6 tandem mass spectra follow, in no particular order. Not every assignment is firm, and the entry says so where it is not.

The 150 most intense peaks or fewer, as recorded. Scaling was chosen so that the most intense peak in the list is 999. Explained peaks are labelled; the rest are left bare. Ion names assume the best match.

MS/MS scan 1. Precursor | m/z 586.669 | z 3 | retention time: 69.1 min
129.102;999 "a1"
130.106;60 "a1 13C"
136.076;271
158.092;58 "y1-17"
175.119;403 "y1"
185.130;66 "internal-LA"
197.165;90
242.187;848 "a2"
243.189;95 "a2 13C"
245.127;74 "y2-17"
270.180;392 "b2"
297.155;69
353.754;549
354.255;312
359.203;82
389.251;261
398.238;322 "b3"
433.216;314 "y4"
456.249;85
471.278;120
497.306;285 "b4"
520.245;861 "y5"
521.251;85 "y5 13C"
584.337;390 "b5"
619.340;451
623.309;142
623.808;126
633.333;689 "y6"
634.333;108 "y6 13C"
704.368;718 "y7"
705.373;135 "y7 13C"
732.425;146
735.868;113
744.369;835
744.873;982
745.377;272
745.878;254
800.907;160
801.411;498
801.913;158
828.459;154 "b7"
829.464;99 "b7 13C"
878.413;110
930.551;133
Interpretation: [Carbamidomethyl]-VIQVSPFLLALSGNSR
Confidence: 75%
Lower-ranked matches: none of these [25%]
Measured neutral mass: 1756.985 Da

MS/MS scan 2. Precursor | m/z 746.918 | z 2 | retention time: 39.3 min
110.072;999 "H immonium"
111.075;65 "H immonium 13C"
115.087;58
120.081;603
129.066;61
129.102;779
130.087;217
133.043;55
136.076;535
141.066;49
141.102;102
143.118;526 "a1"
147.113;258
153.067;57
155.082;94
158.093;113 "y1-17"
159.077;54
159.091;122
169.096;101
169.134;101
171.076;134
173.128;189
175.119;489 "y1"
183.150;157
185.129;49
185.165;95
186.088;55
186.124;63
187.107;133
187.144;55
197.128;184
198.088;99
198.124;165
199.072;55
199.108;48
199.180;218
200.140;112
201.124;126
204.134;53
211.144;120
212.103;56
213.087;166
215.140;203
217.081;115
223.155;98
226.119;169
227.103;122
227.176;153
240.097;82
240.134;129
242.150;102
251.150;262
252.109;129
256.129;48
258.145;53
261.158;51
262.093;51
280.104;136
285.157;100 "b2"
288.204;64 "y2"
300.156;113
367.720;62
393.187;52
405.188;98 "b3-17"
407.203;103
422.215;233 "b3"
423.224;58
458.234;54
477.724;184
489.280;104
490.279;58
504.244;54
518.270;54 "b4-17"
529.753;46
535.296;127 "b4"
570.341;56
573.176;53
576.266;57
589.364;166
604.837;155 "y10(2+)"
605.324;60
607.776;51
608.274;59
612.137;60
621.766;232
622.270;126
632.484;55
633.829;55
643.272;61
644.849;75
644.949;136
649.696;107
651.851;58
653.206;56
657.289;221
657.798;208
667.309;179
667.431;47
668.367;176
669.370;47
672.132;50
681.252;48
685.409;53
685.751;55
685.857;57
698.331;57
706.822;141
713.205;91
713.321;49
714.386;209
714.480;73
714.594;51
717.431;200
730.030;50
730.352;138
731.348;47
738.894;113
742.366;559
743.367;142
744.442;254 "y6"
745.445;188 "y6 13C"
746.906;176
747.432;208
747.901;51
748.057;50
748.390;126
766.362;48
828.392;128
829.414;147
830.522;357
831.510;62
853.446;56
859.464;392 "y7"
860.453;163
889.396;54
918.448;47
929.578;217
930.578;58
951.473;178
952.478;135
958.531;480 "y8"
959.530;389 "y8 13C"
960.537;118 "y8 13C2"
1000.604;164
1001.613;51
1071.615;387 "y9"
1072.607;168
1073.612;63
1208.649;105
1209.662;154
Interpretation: [Carbamidomethyl]-LNHLVDSLQQLR
Confidence: 65%
Lower-ranked matches: none of these [35%]
Measured neutral mass: 1491.821 Da

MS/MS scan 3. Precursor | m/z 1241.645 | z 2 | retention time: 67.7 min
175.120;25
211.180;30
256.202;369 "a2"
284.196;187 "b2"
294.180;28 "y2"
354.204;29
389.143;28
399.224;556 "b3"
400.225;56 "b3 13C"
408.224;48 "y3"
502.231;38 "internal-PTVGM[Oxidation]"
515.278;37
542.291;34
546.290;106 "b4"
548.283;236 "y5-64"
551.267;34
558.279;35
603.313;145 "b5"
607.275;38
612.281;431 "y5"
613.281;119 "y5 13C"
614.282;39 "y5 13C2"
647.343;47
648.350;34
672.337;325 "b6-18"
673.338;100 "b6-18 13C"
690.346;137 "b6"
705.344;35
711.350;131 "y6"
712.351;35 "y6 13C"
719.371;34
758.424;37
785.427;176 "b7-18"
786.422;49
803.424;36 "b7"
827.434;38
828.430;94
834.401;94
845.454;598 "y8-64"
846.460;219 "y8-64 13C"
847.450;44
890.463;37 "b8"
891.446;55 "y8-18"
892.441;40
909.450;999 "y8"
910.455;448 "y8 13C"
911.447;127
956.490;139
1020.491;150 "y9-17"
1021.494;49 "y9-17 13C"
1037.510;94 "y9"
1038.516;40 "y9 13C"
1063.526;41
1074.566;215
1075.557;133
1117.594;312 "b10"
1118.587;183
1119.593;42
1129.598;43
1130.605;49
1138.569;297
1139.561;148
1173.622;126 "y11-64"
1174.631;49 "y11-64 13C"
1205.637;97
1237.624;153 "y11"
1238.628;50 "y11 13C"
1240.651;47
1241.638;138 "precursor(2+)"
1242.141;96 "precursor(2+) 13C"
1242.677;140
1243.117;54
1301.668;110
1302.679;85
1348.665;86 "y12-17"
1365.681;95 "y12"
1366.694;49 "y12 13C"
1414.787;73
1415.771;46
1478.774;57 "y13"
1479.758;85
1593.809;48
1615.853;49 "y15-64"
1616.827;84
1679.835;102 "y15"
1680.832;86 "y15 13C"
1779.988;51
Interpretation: [Carbamidomethyl]-LLDFGSLSNLQVTQPTVGM[Oxidation]NFK
Confidence: 75%
Lower-ranked matches: none of these [25%]
Measured neutral mass: 2481.275 Da

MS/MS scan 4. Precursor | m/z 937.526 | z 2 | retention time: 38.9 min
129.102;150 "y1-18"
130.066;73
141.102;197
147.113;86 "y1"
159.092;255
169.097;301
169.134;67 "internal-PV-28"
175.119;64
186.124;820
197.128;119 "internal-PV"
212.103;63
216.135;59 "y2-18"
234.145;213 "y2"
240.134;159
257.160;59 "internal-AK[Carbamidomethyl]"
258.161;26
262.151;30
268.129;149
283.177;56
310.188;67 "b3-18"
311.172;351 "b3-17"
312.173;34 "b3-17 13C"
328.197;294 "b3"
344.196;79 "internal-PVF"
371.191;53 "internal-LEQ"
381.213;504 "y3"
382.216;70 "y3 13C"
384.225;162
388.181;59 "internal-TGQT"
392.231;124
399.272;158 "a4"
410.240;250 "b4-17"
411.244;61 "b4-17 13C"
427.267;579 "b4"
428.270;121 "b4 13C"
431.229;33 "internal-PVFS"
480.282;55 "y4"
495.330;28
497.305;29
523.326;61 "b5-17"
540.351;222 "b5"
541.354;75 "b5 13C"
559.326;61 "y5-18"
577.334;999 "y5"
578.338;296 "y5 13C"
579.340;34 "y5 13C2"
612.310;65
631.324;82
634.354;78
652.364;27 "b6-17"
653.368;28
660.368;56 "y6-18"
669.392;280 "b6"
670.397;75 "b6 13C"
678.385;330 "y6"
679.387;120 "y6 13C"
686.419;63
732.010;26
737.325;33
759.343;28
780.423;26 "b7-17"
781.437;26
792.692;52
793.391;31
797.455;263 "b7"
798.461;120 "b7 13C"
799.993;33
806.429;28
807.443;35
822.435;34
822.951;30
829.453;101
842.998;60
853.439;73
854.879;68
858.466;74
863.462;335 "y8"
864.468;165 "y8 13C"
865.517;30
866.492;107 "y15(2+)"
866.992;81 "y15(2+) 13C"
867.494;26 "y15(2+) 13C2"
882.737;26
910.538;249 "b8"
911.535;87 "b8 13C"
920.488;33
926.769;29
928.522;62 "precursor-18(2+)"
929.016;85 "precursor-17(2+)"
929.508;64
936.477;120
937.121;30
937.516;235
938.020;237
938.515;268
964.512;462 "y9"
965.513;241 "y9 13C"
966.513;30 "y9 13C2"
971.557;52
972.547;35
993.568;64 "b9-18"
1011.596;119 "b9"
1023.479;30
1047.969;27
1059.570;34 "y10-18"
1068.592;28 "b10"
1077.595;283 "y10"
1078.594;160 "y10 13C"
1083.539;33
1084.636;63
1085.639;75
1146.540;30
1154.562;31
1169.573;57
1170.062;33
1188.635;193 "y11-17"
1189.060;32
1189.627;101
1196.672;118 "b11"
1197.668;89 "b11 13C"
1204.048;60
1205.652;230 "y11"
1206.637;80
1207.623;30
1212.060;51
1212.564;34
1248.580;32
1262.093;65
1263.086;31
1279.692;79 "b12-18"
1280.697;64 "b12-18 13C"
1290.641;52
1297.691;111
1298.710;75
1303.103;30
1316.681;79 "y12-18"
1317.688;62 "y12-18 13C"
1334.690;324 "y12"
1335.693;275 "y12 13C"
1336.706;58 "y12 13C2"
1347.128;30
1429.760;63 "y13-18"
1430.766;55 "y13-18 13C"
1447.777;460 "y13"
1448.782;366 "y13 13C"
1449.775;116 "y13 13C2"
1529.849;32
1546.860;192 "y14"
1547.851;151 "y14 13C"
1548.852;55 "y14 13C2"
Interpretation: AAK[Carbamidomethyl]VLEQLTGQTPVFSK
Confidence: 65%
Lower-ranked matches: [Carbamidomethyl]-AAKVLEQLTGQTPVFSK [10%]; none of these [25%]
The peaks do not settle the modification site.
Measured neutral mass: 1873.037 Da

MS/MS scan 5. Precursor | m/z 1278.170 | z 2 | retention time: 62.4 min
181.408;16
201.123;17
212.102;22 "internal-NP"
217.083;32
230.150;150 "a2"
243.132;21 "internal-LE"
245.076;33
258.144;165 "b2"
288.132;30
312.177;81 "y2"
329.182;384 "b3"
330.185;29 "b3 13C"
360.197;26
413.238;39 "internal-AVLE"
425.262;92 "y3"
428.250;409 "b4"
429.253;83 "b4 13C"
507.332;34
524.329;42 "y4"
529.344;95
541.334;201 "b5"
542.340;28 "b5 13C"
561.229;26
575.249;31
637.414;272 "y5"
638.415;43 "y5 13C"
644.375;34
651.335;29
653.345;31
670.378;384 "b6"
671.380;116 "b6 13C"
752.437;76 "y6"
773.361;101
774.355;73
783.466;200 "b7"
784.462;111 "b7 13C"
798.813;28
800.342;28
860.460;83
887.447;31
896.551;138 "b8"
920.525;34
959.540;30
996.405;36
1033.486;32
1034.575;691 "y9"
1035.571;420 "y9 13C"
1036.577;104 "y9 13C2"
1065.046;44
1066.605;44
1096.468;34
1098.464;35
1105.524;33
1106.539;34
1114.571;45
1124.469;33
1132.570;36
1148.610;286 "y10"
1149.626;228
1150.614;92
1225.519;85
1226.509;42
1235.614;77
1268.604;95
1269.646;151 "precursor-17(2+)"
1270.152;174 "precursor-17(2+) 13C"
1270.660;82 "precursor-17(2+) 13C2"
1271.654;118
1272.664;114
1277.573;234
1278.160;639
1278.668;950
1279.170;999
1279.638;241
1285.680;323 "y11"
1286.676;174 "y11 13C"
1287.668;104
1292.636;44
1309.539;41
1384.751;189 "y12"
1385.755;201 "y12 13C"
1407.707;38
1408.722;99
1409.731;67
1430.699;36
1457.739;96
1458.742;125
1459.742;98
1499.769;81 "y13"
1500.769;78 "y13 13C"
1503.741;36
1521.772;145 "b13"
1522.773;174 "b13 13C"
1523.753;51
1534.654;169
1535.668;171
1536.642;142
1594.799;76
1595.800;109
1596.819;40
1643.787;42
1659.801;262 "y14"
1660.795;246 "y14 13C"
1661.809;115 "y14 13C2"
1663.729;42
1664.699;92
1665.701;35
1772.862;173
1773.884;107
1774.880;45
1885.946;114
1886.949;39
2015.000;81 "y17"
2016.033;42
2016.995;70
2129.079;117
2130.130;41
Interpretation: [Carbamidomethyl]-SIAVLELIC[Carbamidomethyl]DVHNPGQDLVIHR
Confidence: 75%
Lower-ranked matches: none of these [25%]
Measured neutral mass: 2554.325 Da

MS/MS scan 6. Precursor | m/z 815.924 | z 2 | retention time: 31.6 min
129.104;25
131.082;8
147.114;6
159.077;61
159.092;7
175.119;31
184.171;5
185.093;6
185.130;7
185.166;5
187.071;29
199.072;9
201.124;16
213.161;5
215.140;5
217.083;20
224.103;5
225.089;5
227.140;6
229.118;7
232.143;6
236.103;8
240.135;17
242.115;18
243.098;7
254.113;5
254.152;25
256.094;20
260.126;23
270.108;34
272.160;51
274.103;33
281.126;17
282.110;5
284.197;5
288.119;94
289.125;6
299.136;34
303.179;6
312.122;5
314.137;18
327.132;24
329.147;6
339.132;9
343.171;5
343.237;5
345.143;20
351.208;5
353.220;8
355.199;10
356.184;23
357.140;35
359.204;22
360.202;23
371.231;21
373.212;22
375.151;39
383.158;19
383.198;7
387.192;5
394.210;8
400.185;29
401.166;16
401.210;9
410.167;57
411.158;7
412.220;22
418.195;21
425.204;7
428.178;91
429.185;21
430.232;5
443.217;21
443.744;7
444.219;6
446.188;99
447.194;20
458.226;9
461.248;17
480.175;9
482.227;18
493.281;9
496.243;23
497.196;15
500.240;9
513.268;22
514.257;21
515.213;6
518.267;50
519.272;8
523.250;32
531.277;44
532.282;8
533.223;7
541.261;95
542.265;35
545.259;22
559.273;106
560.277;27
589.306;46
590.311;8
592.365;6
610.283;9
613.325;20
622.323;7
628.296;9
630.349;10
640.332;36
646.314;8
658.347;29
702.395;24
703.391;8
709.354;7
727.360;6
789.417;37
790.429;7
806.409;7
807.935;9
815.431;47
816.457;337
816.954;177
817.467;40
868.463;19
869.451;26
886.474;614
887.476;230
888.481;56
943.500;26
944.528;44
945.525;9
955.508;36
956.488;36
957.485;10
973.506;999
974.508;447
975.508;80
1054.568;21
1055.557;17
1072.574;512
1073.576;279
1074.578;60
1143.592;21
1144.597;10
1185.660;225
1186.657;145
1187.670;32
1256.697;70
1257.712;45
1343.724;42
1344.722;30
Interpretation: none found
Measured neutral mass: 1629.833 Da

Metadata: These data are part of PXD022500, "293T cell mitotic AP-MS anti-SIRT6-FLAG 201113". Sample origin: Homo sapiens. The sample: strain: HEK293T; material: cells; treatment: paclitaxel (mitotic arrest); time: mitosis; medium: DMEM with 10% fetal bovine serum; extract: anti-FLAG immunoprecipitation, in-gel digest. The proteins underwent trypsin digestion. Recorded with HCD fragmentation (instrument: Q Exactive HF).